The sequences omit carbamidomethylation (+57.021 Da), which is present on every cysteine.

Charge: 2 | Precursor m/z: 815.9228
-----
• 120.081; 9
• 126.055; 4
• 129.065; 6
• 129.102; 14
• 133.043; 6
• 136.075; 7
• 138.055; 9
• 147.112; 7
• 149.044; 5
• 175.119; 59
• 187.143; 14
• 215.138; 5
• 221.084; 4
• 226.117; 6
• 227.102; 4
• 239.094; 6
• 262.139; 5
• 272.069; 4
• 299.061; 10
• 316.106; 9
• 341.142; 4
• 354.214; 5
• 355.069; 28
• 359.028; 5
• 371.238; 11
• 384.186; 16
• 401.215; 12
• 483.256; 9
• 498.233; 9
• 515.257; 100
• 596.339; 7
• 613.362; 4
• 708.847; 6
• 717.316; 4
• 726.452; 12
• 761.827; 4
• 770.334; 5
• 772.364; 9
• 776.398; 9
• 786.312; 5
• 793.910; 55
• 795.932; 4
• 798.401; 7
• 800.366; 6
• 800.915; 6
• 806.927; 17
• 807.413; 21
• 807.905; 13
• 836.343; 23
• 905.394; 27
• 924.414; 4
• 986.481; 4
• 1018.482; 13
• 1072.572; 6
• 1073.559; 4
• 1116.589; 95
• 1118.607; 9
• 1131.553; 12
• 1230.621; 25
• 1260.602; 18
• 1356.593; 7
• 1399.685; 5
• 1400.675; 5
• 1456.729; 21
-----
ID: TLRELISTSDNPER - 99%
Modifications: none
Calculated mass: 1629.8322 Da
Error: -0.7 ppm
Matched intensity: 63%
Backbone bonds with an ion: 9 of 13
From protein: B30.2/SPRY domain-containing protein (si:ch211-14a17.10, A0A8P4GA14)
Protein's organism: Dicentrarchus labrax
Observed mass: 1629.831 Da
Ion assignments:
* 175.119 = y1
* 187.143 = a2
* 215.138 = b2
* 227.102 = internal PE
* 341.142 = internal NPE
* 354.214 = b3-NH3
* 371.238 = b3
* 384.186 = y3-NH3
* 401.215 = y3
* 483.256 = b4-NH3
* 498.233 = y4-NH3
* 515.257 = y4
* 596.339 = b5-NH3
* 613.362 = b5
* 708.847 = y12++
* 717.316 = y6
* 726.452 = b6
* 800.366 = y7-H2O
* 806.927 = precursor-H2O++
* 807.413 = precursor-NH3++
* 905.394 = y8
* 1018.482 = y9
* 1116.589 = b10
* 1131.553 = y10
* 1230.621 = b11
* 1260.602 = y11
* 1399.685 = y12-NH3
* 1456.729 = b13

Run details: This sample is of Dicentrarchus labrax origin. Protein digestion was performed with trypsin. Measured on Orbitrap Exploris 480.